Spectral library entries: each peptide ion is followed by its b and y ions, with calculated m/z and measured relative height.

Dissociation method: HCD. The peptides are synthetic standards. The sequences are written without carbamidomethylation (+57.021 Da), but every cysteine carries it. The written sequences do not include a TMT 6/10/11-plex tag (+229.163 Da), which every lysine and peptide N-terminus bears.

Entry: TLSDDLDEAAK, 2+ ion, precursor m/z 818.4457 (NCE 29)
- 331.218 = 36 "b1"
- 376.276 = 52 "y1"
- 444.302 = 32 "b2"
- 447.313 = 29 "y2"
- 518.350 = 42 "y3"
- 531.334 = 20 "b3"
- 646.361 = 86 "b4"
- 647.393 = 97 "y4"
- 761.388 = 100 "b5"
- 762.419 = 31 "y5"
- 874.472 = 23 "b6"
- 875.504 = 94 "y6"
- 989.499 = 97 "b7"
- 990.531 = 87 "y7"
- 1118.542 = 36 "b8"
- 1189.579 = 23 "b9"
- 1192.589 = 38 "y9"
- 1260.616 = 32 "b10"
- 1305.674 = 30 "y10"

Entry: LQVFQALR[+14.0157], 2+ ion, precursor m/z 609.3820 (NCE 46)
- 189.135 = 100 "y1"
- 302.219 = 4 "y2"
- 343.254 = 43 "b1"
- 373.256 = 6 "y3"
- 471.313 = 92 "b2"
- 501.314 = 4 "y4"
- 570.381 = 68 "b3"
- 648.383 = 7 "y5"
- 717.450 = 29 "b4"
- 747.451 = 4 "y6"
- 845.508 = 17 "b5"
- 875.510 = 6 "y7"
- 916.545 = 4 "b6"

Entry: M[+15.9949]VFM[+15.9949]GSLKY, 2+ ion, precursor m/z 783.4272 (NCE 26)
- 377.206 = 72 "b1"
- 476.274 = 70 "b2"
- 539.339 = 54 "y2"
- 623.342 = 27 "b3"
- 652.423 = 34 "y3"
- 692.890 = 90 "b8++"
- 739.455 = 17 "y4"
- 770.378 = 23 "b4"
- 796.477 = 100 "y5"
- 914.431 = 17 "b6"
- 943.512 = 32 "y6"
- 1090.580 = 66 "y7"
- 1189.649 = 46 "y8"

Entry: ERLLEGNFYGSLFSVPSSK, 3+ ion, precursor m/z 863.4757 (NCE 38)
- 324.200 = 11 "y4++"
- 359.213 = 1 "b1"
- 371.245 = 1 "b4++"
- 376.276 = 11 "y1"
- 435.766 = 4 "b5++"
- 463.308 = 17 "y2"
- 515.314 = 2 "b2"
- 521.298 = 13 "b7++"
- 550.340 = 21 "y3"
- 594.832 = 13 "b8++"
- 647.393 = 100 "y4"
- 676.364 = 12 "b9++"
- 704.875 = 24 "b10++"
- 741.482 = 2 "b4"
- 746.461 = 7 "y5"
- 748.391 = 31 "b11++"
- 804.933 = 10 "b12++"
- 833.493 = 11 "y6"
- 870.525 = 4 "b5"
- 878.467 = 4 "b13++"
- 921.983 = 2 "b14++"
- 927.546 = 1 "b6"
- 980.561 = 7 "y7"
- 1041.589 = 7 "b7"
- 1188.657 = 6 "b8"
- 1237.699 = 1 "y10"
- 1351.721 = 3 "b9"
- 1408.742 = 4 "b10"
- 1495.774 = 5 "b11"
- 1608.858 = 2 "b12"

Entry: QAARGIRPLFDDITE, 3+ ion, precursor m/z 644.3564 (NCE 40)
- 120.081 = 29 "Imm-F"
- 148.060 = 56 "y1"
- 249.108 = 59 "y2"
- 328.706 = 15 "b4++"
- 358.229 = 15 "b1"
- 413.758 = 6 "b6++"
- 429.266 = 12 "b2"
- 491.809 = 12 "b7++"
- 500.303 = 65 "b3"
- 656.404 = 9 "b4"
- 670.412 = 9 "b10++"
- 727.925 = 29 "b11++"
- 785.439 = 100 "b12++"
- 841.981 = 3 "b13++"

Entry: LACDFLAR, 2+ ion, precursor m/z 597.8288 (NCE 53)
- 175.119 = 85 "y1"
- 246.156 = 16 "y2"
- 343.254 = 44 "b1"
- 359.240 = 7 "y3"
- 414.291 = 31 "b2"
- 506.309 = 33 "y4"
- 574.322 = 16 "b3"
- 621.336 = 4 "y5"
- 689.349 = 100 "b4"
- 836.417 = 6 "b5"

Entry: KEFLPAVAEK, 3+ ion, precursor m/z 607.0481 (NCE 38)
- 294.218 = 4 "b1++"
- 358.739 = 66 "b2++"
- 376.276 = 27 "y1"
- 422.260 = 11 "y6++"
- 432.273 = 100 "b3++"
- 488.815 = 69 "b4++"
- 505.318 = 22 "y2"
- 537.342 = 14 "b5++"
- 572.860 = 34 "b6++"
- 576.355 = 41 "y3"
- 587.428 = 3 "b1"
- 622.394 = 10 "b7++"
- 657.913 = 4 "b8++"
- 675.424 = 16 "y4"
- 716.471 = 5 "b2"
- 722.434 = 2 "b9++"
- 746.461 = 11 "y5"
- 843.514 = 32 "y6"
- 863.539 = 9 "b3"
- 956.598 = 2 "y7"
- 976.623 = 8 "b4"
- 1103.666 = 1 "y8"
- 1144.713 = 2 "b6"

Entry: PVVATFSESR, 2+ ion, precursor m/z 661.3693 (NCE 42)
- 175.119 = 56 "y1"
- 262.151 = 100 "y2"
- 313.151 = 2 "y5++"
- 327.223 = 6 "b1"
- 391.194 = 6 "y3"
- 426.291 = 54 "b2"
- 478.226 = 7 "y4"
- 525.360 = 37 "b3"
- 596.397 = 30 "b4"
- 625.294 = 6 "y5"
- 697.445 = 22 "b5"
- 726.342 = 6 "y6"
- 797.379 = 11 "y7"
- 844.513 = 4 "b6"
- 896.447 = 9 "y8"
- 931.545 = 3 "b7"
- 995.516 = 5 "y9"
- 1060.588 = 2 "b8"

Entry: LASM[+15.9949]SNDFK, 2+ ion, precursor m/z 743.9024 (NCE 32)
- 343.254 = 54 "b1"
- 376.276 = 31 "y1"
- 414.291 = 37 "b2"
- 501.323 = 19 "b3"
- 523.344 = 100 "y2"
- 638.371 = 25 "y3"
- 648.359 = 7 "b4"
- 752.414 = 13 "y4"
- 839.446 = 19 "y5"
- 849.434 = 4 "b6"
- 964.461 = 20 "b7"
- 986.481 = 2 "y6"
- 1073.513 = 7 "y7"
- 1111.529 = 4 "b8"
- 1144.551 = 10 "y8"

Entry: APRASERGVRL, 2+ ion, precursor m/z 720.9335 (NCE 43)
- 288.203 = 13 "y2"
- 301.207 = 100 "b1"
- 387.271 = 3 "y3"
- 421.240 = 7 "b6++"
- 444.293 = 30 "y4"
- 499.291 = 10 "b7++"
- 527.801 = 10 "b8++"
- 554.361 = 13 "b3"
- 570.833 = 7 "y10++"
- 577.336 = 20 "b9++"
- 600.394 = 20 "y5"
- 655.386 = 80 "b10++"
- 729.437 = 7 "y6"
- 816.469 = 3 "y7"
- 841.473 = 27 "b6"
- 887.506 = 3 "y8"
- 997.574 = 7 "b7"
- 1153.664 = 10 "b9"

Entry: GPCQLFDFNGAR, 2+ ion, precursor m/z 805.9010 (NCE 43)
- 175.119 = 48 "y1"
- 246.156 = 6 "y2"
- 287.192 = 34 "b1"
- 303.178 = 11 "y3"
- 384.244 = 3 "b2"
- 417.220 = 9 "y4"
- 544.275 = 23 "b3"
- 564.289 = 100 "y5"
- 672.334 = 48 "b4"
- 679.316 = 9 "y6"
- 785.418 = 21 "b5"
- 826.384 = 8 "y7"
- 932.486 = 6 "b6"
- 939.468 = 6 "y8"
- 1047.513 = 23 "b7"
- 1067.527 = 3 "y9"
- 1227.557 = 3 "y10"
- 1308.624 = 1 "b9"
- 1324.610 = 5 "y11"
- 1365.646 = 1 "b10"